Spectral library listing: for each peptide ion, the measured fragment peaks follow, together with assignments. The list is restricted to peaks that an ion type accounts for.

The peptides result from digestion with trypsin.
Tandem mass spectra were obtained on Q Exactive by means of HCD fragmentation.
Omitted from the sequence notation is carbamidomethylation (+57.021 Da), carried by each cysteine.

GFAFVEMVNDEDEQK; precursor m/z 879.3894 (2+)
[129.1017, 53] = y1-H2O+
[147.1122, 71] = y1+
[177.1015, 223] = a2+
[191.1171, 81] = internal-FA-CO
[201.1224, 61] = internal-VE-CO
[205.0962, 419] = b2+
[219.1122, 132] = internal-FA
[219.1478, 119] = internal-FV-CO
[229.1169, 84] = internal-VE
[247.1430, 76] = internal-FV
[258.1442, 62] = y2-NH3+
[275.1700, 76] = y2+
[276.1330, 838] = b3+
[376.1833, 62] = internal-FVE
[386.2043, 77] = y3-H2O+
[395.2061, 212] = a4+
[404.2122, 73] = y3+
[423.1995, 307] = b4+
[494.2746, 159] = a5+
[519.2393, 176] = y4+
[522.2686, 126] = b5+
[623.3156, 51] = a6+
[648.2796, 125] = y5+
[651.3120, 83] = b6+
[763.3038, 146] = y6+
[782.3507, 73] = b7+
[860.3164, 64] = y7-NH3+
[877.3490, 576] = y7+
[881.4246, 51] = b8+
[976.4171, 516] = y8+
[1107.4551, 563] = y9+
[1218.4856, 176] = y10-H2O+
[1236.4988, 999] = y10+
[1335.5664, 536] = y11+
[1482.6292, 131] = y12+
Match confidence: 99%